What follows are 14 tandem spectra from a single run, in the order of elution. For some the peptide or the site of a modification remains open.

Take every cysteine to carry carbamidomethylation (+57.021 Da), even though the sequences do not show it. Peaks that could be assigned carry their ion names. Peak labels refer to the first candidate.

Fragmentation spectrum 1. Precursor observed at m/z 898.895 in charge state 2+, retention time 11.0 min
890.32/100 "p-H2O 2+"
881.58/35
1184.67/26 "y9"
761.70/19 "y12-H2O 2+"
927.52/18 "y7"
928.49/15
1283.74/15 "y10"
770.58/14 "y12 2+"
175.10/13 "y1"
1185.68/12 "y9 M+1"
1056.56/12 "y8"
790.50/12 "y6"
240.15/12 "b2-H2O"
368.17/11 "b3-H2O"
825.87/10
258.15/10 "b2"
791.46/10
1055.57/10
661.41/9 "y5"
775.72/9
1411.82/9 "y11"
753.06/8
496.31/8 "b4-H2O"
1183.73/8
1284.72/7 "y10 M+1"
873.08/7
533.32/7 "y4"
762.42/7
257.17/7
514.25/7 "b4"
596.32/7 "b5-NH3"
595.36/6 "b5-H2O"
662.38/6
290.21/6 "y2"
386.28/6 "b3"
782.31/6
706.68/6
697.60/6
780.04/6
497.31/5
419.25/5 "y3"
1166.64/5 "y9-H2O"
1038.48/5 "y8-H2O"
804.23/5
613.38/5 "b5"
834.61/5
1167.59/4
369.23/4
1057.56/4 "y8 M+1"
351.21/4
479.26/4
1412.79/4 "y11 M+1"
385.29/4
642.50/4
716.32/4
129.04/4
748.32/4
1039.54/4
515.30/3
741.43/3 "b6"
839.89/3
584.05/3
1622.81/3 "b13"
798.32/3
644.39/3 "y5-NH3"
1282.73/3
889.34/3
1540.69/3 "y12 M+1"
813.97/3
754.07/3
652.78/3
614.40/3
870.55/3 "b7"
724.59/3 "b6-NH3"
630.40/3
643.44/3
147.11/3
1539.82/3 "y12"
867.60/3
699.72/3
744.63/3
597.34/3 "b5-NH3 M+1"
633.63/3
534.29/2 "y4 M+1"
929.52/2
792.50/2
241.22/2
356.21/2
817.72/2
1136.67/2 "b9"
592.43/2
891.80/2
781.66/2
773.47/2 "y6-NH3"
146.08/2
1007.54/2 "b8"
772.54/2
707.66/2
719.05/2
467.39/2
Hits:
#1 EQQQVQQ[+0.9840]HEQNEDR	80%
#2 EQQQVQ[+0.9840]QHEQNEDR	10%
These differ only in where the modification sits.
Measured neutral mass: 1795.775 Da

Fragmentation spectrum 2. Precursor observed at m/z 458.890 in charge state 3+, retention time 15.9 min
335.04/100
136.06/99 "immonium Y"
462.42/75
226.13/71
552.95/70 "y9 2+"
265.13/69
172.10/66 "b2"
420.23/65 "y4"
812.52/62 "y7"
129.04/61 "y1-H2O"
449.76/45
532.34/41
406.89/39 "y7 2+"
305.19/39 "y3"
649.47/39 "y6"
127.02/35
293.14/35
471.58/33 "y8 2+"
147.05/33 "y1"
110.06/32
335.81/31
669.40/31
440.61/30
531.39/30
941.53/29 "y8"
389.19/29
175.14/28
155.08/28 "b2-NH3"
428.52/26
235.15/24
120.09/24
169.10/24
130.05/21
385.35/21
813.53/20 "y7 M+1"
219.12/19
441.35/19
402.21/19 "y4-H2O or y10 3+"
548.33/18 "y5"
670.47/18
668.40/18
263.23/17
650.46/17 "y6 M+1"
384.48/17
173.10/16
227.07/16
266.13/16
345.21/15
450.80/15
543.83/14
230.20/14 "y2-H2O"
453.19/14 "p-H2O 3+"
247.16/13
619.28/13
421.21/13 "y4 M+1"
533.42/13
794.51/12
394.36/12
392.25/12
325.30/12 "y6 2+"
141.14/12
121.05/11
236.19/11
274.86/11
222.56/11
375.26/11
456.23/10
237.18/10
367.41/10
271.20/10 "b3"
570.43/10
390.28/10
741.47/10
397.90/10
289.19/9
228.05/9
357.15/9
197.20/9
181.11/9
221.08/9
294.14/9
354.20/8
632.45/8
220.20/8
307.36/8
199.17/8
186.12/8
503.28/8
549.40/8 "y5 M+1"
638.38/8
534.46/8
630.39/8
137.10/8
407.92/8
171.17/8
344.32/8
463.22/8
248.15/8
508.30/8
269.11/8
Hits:
#1 GNVYEYTKN[+0.9840]GTK	99%
Chemical formula: C60H91N15O22
Bonds covered: 9 of 11
Measured neutral mass: 1373.648 Da

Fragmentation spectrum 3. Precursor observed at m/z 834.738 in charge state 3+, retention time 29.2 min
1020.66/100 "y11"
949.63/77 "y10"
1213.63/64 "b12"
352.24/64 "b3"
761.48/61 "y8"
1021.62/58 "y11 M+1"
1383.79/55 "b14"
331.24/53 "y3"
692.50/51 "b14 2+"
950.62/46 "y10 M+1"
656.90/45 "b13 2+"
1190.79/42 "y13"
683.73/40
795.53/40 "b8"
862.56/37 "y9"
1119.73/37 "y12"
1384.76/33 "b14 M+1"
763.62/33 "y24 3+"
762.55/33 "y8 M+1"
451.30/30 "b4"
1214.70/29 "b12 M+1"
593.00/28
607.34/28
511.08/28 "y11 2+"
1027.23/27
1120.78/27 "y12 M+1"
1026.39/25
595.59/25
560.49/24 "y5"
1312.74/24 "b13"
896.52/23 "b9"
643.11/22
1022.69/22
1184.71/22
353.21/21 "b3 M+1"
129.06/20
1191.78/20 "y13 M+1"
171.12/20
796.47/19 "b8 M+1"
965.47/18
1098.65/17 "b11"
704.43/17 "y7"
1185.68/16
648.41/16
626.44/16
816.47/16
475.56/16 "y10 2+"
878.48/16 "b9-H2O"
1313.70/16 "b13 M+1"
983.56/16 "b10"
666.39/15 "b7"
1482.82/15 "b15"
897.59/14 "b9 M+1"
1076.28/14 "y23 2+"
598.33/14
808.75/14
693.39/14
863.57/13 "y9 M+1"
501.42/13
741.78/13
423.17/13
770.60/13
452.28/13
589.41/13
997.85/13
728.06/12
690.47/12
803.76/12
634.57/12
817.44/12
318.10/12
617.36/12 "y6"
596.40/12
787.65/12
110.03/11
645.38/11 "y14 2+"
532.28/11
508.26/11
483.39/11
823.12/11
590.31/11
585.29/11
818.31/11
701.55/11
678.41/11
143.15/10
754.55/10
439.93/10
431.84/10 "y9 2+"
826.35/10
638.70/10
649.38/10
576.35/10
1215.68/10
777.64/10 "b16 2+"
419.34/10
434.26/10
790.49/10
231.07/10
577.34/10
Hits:
#1 DVHVGSAETSN[+0.9840]DVAVASTGSGTKPSK	98%
Chemical formula: C102H168N30O43
Bonds covered: 19 of 25
Measured neutral mass: 2501.192 Da

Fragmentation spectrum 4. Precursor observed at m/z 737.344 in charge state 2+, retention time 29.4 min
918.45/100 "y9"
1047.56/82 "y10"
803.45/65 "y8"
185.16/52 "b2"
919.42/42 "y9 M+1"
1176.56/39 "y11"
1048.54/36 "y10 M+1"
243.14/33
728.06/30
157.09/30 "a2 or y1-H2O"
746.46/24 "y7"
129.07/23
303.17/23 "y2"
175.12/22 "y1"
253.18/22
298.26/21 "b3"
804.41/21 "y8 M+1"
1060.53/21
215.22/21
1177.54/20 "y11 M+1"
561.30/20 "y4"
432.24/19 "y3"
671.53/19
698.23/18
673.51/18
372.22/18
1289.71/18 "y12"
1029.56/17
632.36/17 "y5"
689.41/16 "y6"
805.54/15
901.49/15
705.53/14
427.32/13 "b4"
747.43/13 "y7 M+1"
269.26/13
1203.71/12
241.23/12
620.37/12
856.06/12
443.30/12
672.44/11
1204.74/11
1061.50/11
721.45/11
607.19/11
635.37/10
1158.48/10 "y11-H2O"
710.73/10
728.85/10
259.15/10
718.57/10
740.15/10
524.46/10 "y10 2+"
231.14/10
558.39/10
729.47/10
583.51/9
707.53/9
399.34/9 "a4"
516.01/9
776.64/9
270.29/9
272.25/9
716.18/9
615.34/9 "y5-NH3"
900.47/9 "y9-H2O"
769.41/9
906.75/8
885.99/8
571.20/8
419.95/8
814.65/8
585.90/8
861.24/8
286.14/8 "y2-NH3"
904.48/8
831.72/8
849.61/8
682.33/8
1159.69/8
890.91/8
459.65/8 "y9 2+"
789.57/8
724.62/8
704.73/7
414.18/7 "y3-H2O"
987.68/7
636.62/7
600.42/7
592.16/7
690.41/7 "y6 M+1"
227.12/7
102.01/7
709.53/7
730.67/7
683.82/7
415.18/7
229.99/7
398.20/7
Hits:
#1 LALEEN[+0.9840]GGGAEEQR	98%
Chemical formula: C59H96N18O26
Bonds covered: 12 of 13
Measured neutral mass: 1472.673 Da

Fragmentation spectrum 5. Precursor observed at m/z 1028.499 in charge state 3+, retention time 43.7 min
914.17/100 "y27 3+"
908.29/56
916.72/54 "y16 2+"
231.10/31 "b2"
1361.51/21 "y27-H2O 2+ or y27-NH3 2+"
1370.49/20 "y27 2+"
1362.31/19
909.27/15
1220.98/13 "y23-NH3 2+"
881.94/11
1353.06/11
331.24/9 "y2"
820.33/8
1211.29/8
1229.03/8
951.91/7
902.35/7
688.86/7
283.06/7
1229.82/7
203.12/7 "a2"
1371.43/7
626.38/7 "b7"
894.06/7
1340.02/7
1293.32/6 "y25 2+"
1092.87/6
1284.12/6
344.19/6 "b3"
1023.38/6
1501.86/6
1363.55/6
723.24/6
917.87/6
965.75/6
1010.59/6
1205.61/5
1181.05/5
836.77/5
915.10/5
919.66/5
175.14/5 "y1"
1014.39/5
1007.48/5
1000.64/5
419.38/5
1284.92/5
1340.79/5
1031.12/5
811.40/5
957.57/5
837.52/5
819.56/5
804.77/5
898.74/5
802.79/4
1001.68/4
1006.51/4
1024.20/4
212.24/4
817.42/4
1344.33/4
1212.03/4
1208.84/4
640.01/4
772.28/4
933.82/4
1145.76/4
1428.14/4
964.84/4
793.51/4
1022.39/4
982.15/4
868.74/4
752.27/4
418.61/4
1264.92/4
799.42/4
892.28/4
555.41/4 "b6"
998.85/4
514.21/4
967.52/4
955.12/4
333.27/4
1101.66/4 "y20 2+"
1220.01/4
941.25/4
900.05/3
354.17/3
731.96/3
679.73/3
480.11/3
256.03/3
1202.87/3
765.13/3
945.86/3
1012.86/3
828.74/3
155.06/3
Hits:
#1 TEIPGGAPASGVVN[+0.9840]GRPQNTLNDESSSDRR at M+1	55%
Measured neutral mass: 3082.475 Da (M+1 peak)

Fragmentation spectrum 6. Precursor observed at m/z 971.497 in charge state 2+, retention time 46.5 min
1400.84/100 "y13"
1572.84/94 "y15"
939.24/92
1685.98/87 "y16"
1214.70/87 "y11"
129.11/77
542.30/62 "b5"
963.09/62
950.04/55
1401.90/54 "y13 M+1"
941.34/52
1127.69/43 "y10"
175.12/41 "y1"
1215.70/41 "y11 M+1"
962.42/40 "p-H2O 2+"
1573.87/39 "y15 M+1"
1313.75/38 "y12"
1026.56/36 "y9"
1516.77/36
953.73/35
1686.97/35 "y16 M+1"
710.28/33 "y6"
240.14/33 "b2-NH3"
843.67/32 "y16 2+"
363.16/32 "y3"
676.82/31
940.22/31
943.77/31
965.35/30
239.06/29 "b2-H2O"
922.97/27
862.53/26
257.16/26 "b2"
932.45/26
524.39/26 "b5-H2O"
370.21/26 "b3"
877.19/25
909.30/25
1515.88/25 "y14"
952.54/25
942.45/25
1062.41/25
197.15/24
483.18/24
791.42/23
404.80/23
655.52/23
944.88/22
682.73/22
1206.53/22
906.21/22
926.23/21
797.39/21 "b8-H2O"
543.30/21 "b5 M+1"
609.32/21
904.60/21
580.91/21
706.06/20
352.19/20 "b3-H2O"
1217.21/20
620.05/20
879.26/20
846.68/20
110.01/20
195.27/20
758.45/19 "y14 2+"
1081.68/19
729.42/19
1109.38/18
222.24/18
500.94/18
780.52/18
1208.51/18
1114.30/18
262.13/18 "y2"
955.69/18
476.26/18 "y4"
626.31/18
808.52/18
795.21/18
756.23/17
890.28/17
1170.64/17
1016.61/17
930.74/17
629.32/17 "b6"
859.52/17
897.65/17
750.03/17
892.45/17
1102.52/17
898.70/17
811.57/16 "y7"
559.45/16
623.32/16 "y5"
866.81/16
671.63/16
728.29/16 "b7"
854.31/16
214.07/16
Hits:
#1 KQLGN[+0.9840]SVSTSQTSFLTSR	98%
Chemical formula: C81H136N24O31
Bonds covered: 15 of 17
Measured neutral mass: 1940.979 Da

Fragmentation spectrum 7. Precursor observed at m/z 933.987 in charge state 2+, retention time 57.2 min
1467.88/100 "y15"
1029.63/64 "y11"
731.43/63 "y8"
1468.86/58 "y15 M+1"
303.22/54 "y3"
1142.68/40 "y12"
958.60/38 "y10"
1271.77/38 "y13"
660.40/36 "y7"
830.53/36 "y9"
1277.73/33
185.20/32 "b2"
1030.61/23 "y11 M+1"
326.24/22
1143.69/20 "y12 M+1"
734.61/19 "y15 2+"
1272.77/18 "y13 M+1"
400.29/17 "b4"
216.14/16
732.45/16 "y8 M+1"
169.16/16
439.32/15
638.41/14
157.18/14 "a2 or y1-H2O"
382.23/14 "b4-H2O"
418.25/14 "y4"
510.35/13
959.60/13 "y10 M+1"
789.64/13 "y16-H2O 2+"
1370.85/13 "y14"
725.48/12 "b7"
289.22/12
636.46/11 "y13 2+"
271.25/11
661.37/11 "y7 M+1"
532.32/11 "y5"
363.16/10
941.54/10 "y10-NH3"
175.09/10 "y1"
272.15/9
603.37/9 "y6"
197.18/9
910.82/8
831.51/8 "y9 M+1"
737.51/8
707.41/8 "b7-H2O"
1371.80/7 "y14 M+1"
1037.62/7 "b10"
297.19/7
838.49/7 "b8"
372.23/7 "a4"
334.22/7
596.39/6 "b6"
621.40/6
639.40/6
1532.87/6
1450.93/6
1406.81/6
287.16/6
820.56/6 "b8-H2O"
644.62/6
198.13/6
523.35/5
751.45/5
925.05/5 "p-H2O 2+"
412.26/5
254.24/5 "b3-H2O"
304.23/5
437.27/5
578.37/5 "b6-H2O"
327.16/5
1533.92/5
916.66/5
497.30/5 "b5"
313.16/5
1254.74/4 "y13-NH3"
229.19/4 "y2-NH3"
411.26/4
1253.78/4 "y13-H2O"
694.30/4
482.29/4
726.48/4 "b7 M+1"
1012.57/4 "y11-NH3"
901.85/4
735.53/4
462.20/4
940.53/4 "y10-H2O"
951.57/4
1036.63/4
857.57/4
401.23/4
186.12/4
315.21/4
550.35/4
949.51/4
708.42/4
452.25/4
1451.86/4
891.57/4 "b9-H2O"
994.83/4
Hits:
#1 LASQPVELAQVAGANN[+0.9840]GAR	95%
Chemical formula: C78H131N25O28
Bonds covered: 15 of 18
Measured neutral mass: 1865.959 Da

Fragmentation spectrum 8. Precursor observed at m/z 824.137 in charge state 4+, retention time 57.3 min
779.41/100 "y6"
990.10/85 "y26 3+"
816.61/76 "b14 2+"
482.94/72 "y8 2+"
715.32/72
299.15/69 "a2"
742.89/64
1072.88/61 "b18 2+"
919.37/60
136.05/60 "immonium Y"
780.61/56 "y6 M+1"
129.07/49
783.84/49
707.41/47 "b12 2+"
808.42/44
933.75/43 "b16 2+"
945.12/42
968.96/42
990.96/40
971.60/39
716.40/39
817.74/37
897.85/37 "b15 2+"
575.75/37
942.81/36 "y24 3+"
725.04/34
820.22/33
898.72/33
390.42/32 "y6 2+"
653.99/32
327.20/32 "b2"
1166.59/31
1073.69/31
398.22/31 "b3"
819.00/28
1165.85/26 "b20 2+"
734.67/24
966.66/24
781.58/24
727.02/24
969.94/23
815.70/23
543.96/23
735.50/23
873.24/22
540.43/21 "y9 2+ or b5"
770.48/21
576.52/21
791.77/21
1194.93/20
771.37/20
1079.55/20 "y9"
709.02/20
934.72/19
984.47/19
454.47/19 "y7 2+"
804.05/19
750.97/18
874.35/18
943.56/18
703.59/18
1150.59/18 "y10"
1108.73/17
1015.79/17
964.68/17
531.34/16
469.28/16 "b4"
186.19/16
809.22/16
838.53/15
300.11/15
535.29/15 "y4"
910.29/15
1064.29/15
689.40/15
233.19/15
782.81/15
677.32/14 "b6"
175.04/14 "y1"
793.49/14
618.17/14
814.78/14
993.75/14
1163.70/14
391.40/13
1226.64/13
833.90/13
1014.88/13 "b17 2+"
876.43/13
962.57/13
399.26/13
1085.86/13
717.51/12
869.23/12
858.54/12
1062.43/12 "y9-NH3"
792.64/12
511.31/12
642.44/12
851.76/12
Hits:
#1 YYAAAHNLRPQQFAYAYDAN[+0.9840]GKPM[+15.9949]SWSR	95%
Chemical formula: C149H209N41O43S
Bonds covered: 16 of 27
Measured neutral mass: 3292.519 Da

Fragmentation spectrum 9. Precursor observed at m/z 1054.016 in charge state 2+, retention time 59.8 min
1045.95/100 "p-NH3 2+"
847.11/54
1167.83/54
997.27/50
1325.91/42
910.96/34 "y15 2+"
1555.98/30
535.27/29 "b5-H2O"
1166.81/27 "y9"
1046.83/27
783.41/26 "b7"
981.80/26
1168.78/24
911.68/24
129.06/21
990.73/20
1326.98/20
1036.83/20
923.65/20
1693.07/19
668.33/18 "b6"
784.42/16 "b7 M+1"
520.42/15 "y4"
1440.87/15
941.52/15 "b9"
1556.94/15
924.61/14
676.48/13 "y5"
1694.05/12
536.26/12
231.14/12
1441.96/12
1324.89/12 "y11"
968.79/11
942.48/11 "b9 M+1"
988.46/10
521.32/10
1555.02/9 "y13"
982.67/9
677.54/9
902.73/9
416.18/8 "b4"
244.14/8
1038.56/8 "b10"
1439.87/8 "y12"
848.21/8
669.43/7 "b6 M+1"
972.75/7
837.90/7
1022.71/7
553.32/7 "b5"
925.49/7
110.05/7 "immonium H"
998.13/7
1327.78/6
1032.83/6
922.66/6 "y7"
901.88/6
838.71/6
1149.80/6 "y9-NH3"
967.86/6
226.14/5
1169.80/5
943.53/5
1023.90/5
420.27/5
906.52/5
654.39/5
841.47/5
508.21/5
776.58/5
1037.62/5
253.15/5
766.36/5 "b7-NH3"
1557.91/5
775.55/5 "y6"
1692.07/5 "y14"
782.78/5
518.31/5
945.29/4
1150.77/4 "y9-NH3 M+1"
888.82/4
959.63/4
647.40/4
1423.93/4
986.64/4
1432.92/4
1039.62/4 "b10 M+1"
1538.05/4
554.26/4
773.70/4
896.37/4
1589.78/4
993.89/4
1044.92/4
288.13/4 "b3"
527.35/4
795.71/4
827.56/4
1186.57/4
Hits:
#1 N[+0.9840]GDKHDDGTPFFVRPYIK	70%
Measured neutral mass: 2106.017 Da

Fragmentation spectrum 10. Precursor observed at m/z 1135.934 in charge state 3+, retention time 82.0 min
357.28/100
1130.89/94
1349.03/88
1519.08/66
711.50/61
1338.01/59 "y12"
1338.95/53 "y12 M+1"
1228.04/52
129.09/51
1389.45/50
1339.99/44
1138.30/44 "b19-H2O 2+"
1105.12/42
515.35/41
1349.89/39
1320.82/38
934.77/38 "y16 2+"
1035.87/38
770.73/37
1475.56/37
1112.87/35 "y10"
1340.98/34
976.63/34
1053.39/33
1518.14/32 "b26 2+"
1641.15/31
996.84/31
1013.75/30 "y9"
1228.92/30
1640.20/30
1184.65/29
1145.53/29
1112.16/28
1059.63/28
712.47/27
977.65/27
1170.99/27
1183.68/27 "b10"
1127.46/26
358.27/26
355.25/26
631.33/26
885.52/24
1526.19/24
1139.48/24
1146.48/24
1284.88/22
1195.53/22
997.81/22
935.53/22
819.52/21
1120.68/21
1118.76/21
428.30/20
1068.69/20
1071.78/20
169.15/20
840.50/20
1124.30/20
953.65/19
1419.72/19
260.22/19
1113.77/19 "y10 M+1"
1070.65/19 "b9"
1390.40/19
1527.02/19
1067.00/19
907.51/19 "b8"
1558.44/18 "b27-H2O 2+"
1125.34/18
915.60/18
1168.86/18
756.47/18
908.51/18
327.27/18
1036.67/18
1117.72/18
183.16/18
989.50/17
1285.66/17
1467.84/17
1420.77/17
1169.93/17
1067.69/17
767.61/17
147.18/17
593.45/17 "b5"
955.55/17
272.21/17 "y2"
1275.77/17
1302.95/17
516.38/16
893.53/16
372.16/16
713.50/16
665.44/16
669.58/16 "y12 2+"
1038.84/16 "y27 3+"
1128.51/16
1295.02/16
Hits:
#1 KYDSVSQVYIPEKLQCEPQVVETVITVPR at M+1	50%
Measured neutral mass: 3404.780 Da (M+1 peak)

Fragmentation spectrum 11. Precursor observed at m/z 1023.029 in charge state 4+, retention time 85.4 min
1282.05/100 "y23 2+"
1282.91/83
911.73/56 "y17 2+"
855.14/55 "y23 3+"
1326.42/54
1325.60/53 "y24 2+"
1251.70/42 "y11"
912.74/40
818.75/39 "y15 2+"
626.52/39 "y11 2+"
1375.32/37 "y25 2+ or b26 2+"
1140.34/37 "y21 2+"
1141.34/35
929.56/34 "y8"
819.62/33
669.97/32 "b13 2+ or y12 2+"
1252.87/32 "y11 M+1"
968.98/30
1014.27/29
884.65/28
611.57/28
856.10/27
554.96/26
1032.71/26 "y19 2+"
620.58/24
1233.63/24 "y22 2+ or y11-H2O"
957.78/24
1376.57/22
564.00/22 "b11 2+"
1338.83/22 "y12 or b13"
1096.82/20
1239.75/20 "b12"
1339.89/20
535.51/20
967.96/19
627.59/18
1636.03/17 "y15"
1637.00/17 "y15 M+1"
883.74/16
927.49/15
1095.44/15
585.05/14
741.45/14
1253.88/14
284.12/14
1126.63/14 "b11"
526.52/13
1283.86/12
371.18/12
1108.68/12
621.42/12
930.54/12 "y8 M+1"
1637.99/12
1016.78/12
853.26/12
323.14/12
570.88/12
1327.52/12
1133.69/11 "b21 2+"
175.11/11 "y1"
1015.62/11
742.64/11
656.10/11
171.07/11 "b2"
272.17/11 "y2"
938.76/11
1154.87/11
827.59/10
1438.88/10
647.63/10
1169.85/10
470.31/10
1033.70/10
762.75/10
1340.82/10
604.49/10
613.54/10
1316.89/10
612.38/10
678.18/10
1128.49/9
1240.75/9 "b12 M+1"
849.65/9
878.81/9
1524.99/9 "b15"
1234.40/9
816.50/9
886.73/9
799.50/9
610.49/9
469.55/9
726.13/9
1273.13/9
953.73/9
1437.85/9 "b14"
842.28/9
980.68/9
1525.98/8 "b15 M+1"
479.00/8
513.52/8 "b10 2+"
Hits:
#1 GLPANGKEEETLVVSPWSEQ[+0.9840]LGEPSLSPPKPCLSSLPR at M+2	45%
#2 GLPANGKEEETLVVSPWSEQLGEPSLSPPKPCLSSLPR at M+3	45%
Either deamidation, or the instrument picked a heavier isotope.
Measured neutral mass: 4088.087 Da (M+2 peak)

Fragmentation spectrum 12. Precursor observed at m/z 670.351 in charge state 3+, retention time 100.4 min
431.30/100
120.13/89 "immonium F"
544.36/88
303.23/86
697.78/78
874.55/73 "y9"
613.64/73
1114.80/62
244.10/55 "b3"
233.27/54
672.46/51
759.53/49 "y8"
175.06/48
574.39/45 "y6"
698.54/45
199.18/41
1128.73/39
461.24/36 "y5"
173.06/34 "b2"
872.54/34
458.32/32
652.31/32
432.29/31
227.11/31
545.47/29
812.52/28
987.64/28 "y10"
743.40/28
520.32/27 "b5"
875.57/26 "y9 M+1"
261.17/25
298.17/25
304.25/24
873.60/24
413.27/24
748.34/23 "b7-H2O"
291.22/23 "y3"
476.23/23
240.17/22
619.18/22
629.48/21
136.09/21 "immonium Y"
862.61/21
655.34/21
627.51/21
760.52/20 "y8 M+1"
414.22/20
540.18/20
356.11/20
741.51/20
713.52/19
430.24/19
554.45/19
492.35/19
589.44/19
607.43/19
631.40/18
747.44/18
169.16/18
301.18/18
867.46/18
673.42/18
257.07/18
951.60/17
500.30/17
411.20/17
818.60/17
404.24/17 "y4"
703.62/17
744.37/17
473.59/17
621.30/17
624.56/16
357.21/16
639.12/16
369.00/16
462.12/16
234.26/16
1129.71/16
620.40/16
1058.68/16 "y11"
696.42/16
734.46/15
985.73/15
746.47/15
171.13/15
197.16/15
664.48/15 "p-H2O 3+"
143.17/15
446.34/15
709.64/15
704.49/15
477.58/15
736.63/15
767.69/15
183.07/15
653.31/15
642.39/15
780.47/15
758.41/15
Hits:
#1 DGALYVFGQAIN[+0.9840]GQLGLGSK	95%
Chemical formula: C90H141N23O29
Bonds covered: 11 of 19
Measured neutral mass: 2008.031 Da

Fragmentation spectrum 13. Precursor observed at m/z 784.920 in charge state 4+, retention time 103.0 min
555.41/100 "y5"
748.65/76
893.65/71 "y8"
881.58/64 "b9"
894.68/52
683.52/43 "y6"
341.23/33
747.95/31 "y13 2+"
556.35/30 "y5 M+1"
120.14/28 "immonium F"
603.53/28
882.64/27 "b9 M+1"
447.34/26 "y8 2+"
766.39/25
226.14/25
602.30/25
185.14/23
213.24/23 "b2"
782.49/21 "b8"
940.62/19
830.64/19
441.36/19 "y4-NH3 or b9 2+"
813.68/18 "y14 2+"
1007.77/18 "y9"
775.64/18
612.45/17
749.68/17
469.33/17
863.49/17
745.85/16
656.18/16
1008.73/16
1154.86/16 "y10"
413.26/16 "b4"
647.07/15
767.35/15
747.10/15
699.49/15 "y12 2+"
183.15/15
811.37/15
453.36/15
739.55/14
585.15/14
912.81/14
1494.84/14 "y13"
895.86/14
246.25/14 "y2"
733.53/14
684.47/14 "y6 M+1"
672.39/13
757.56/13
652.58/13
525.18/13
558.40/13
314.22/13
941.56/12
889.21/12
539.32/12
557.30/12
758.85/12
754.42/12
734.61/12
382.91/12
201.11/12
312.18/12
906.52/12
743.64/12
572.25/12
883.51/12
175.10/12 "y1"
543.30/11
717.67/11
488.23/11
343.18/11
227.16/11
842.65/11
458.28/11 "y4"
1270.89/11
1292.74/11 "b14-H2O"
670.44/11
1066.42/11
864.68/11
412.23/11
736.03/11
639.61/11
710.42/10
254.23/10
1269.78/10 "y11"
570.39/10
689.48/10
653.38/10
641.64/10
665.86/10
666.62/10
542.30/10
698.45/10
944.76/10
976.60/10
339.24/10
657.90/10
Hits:
#1 LVVTPQSGVPSSASLSMPQDFNPLQPLVAR at M+1	99%
Chemical formula: C139H227N37O43S
Bonds covered: 16 of 29
Measured neutral mass: 3135.651 Da (M+1 peak)

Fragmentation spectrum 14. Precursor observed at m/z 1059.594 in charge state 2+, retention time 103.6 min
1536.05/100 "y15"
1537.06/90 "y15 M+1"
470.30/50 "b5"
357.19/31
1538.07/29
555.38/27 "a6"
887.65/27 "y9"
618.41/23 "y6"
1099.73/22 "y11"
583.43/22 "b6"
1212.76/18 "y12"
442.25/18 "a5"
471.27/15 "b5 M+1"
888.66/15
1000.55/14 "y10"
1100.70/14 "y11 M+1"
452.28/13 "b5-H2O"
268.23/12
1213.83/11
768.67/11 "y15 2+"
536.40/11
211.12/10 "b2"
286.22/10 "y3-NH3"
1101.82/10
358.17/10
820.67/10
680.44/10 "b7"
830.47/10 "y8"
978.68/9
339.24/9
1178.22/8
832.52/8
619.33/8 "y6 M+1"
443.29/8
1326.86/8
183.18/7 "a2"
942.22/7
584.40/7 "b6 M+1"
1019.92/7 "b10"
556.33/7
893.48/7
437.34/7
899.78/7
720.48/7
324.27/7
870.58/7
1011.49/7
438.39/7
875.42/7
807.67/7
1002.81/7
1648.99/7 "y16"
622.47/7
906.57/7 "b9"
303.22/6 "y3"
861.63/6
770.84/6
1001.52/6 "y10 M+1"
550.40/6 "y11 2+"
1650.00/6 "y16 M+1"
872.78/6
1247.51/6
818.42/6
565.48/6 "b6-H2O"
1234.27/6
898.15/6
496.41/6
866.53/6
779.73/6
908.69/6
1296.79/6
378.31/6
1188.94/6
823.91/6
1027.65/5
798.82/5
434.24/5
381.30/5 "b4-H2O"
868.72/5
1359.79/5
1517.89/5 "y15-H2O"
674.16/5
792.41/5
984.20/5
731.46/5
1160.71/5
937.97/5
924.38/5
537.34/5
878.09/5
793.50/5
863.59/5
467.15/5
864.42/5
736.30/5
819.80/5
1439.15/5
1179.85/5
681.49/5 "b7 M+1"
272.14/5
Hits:
#1 IPSTAIPLLIVIGPN[+0.9840]GEEAGR	95%
Chemical formula: C95H160N24O30
Bonds covered: 11 of 20
Measured neutral mass: 2117.173 Da

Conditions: Sample source (organism): Toxoplasma gondii. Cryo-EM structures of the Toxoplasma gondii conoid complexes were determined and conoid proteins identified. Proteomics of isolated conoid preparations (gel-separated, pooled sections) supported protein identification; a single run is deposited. The digesting enzyme was trypsin. The mass spectrometer used for acquisition was Orbitrap Eclipse. Fragment m/z values are accurate only to about 0.5.